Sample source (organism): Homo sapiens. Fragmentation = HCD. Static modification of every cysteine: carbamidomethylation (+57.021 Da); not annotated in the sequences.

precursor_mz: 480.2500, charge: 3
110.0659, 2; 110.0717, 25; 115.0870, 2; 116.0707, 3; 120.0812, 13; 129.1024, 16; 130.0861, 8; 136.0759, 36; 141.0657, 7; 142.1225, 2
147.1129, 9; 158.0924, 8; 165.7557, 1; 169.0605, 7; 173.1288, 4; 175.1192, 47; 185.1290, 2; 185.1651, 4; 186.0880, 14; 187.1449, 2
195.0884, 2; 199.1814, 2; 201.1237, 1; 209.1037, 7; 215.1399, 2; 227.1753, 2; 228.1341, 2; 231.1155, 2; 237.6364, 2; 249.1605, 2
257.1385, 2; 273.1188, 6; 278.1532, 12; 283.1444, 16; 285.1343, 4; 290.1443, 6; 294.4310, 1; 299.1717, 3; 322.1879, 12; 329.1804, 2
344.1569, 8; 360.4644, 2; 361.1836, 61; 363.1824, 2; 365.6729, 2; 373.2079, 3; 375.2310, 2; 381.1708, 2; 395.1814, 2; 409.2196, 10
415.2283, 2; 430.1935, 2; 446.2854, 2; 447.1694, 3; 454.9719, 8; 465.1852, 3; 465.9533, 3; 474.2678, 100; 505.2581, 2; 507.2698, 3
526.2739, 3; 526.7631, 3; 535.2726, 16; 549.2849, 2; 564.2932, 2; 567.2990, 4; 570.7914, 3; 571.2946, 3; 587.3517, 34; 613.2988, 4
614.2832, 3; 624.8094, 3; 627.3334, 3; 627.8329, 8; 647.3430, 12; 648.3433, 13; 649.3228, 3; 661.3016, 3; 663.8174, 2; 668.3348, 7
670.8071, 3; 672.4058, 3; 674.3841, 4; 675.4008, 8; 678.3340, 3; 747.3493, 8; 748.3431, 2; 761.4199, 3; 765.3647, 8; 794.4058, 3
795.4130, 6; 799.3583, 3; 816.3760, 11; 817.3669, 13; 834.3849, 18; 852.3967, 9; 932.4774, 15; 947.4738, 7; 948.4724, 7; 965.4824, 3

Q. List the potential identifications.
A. ANIAHGNSSIIADR (confident, 99%)

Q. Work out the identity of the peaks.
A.
110.07  imm H
158.09  a2
169.06  b2-NH3
173.13  int. SI-CO
175.12  y1
185.13  int. IA
186.09  b2
195.09  int. HG
199.18  int. II-CO
201.12  int. SI
209.10  int. AH
227.18  int. II
228.13  int. NI
237.64  y4++
273.12  y2-NH3
290.14  y2
299.17  b3
322.19  int. IAH
329.18  y6-NH3++
344.16  y3-NH3
361.18  y3
474.27  y4
507.27  b5
526.27  y10-H2O++
526.76  y10-NH3++
535.27  y10++
564.29  b6
570.79  y11++
571.29  y11++ isotope
587.35  y5
627.33  y12++
661.30  b7-NH3
674.38  y6
678.33  b7
747.35  b8-H2O
748.34  b8-NH3
761.42  y7
765.36  b8
834.38  b9-H2O
852.40  b9
932.48  y9
947.47  b10-H2O
948.47  b10-H2O isotope
965.48  b10

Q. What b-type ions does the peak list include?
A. b2, b3, b5, b6, b7, b8, b9 and b10.

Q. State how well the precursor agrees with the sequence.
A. The calculated m/z is 480.2514, so the error is -3.0 ppm.